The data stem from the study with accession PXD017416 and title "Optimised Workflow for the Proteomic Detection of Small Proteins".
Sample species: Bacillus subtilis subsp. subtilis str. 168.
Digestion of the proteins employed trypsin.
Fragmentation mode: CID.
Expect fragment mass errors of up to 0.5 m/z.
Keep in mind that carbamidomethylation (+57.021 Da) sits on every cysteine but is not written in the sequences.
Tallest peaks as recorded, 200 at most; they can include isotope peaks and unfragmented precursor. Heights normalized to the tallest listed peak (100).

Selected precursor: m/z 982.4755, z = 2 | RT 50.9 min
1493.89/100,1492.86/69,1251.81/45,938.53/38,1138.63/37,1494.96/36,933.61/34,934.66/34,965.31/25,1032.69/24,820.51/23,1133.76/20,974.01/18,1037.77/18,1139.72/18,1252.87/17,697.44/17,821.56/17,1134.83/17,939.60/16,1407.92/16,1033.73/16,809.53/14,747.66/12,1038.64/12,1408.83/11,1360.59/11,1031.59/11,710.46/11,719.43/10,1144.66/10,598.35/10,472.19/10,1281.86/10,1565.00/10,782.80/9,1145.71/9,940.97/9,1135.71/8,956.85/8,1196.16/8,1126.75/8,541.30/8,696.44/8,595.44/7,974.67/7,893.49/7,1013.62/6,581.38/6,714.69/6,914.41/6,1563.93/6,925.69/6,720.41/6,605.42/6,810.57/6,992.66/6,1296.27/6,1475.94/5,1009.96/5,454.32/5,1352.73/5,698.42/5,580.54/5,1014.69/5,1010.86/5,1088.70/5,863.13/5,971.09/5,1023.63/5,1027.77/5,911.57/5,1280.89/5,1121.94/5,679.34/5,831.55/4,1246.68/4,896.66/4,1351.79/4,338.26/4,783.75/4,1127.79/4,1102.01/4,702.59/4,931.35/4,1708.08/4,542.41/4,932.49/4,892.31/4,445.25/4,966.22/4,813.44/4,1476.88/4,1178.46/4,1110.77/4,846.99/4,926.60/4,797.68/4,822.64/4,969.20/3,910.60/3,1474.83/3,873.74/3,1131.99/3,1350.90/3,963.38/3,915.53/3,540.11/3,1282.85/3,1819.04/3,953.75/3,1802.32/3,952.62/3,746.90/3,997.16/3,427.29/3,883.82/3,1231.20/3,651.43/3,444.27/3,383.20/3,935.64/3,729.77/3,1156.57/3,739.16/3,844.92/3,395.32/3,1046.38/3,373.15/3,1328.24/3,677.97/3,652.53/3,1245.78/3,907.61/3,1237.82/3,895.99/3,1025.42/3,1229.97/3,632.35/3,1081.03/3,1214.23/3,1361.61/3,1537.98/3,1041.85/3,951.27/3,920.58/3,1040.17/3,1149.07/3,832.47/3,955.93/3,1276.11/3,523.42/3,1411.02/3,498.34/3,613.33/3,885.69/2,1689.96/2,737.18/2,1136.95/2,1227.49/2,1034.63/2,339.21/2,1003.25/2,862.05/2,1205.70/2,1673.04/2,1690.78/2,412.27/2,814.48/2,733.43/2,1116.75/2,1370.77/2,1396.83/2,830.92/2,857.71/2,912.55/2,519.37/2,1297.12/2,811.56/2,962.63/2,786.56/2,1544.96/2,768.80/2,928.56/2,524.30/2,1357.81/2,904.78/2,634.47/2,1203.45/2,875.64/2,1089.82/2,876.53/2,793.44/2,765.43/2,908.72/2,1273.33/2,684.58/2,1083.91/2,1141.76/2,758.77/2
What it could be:
1) VGDQ(deam)APDFTVLTNSLEEK (highly likely)
PTMs: deamidation on Q4 | Calculated mass: 1962.9422 Da | Explained intensity: 22% | Bond coverage: 8 of 17 | Protein: Thiol peroxidase (tpx, P80864) | Location: 20-37 | Taxon: Bacillus subtilis | Neutral mass: 1962.936 Da
Ion assignments: 444.27: a5, 454.32: b5-H2O, 472.19: b5, 605.42: y5, 719.43: y6, 720.41: y6 13C, 782.80: y14^2, 813.44: b8-H2O, 820.51: y7, 933.61: y8, 1013.62: b10-H2O, 1031.59: b10, 1032.69: y9, 1033.73: y9 13C, 1133.76: y10, 1134.83: y10 13C, 1144.66: b11, 1145.71: b11 13C, 1245.78: b12, 1474.83: y13-H2O, 1492.86: y13, 1563.93: y14